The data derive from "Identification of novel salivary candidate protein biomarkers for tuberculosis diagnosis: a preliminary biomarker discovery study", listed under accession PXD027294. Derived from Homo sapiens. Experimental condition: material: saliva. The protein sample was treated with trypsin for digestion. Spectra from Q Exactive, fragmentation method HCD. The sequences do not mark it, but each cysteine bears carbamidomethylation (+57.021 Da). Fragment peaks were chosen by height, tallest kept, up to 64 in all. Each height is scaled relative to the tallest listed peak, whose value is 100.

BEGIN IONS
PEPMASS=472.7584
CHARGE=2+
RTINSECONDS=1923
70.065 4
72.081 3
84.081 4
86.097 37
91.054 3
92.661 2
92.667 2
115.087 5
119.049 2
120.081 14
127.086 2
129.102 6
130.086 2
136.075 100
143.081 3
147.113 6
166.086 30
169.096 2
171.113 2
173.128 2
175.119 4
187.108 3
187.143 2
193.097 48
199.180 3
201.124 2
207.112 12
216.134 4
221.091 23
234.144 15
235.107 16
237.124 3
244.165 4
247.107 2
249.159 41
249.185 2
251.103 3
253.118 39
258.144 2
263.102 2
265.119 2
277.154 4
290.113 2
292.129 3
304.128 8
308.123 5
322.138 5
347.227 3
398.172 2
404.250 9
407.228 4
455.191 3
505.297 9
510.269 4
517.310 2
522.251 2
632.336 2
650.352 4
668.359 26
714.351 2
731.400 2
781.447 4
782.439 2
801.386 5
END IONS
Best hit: YLYTKEK
Reliability: very high, 98%
Chemical formula: C45H69N9O13 | Matched intensity: 46% | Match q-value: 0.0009 | Protein's organism: Homo sapiens
What each peak is:
* 84.081 = immonium K-NH3
* 86.097 = immonium L/I
* 129.102 = y1-H2O
* 130.086 = y1-NH3
* 136.075 = immonium Y
* 147.113 = y1
* 237.124 = YT-CO internal
* 247.107 = YT-H2O internal
* 249.159 = a2
* 258.144 = y2-H2O
* 265.119 = YT internal
* 277.154 = b2
* 404.250 = y3
* 505.297 = y4
* 522.251 = YTKE internal
* 650.352 = y5-H2O
* 668.359 = y5
* 781.447 = y6